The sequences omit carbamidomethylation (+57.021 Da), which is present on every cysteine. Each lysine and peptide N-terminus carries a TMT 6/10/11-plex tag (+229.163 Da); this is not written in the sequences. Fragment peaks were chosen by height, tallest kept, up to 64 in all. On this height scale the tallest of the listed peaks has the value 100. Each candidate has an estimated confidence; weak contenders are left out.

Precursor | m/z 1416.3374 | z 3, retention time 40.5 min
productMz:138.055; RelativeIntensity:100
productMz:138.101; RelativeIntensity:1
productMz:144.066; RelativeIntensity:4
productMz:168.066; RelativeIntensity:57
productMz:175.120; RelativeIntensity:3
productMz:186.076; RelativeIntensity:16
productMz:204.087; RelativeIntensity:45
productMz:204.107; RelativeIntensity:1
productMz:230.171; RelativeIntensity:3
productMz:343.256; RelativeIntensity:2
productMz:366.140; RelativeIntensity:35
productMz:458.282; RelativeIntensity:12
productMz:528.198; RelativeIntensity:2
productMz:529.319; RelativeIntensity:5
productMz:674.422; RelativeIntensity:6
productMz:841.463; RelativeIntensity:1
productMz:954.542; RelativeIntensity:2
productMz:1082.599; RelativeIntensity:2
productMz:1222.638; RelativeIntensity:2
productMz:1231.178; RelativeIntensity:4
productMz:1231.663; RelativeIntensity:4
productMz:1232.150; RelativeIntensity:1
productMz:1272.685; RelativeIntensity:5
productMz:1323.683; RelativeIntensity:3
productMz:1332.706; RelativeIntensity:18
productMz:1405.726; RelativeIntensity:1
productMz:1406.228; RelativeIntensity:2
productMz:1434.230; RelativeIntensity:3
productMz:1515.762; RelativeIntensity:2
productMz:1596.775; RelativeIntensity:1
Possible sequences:
#1 LDAPTNLQFVNETDSTVLVR, glycosylated (about 1785 Da of glycan, composition uncertain), taking the precursor as the M+1 isotope peak [0.90]
Precursor neutral mass: 4245.990 Da
Explained peaks:
mz,ion
138.055,oxonium HexNAc fragment
168.066,oxonium HexNAc-2H2O
204.087,oxonium HexNAc
366.140,oxonium HexHexNAc
1332.706,Y1²⁺
186.076,oxonium HexNAc-H2O
458.282,b2
674.422,y6
529.319,b3
144.066,oxonium HexNAc fragment
175.120,y1
230.171,cleaved tag
1434.230,Y2²⁺
343.256,b1
1082.599,b8
954.542,b7
528.198,oxonium Hex2HexNAc
841.463,b6

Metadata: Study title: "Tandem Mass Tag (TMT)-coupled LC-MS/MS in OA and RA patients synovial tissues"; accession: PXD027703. The sample is from Homo sapiens. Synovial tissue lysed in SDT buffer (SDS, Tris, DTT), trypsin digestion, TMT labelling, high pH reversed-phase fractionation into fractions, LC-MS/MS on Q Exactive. Experimental condition: run type: fraction series; material: synovial tissue; mixed groups: rheumatoid arthritis pools and osteoarthritis pools; extract: high pH reversed-phase peptide fraction. Proteins were subjected to digestion with trypsin. Tandem mass spectra were obtained on Q Exactive by means of HCD fragmentation.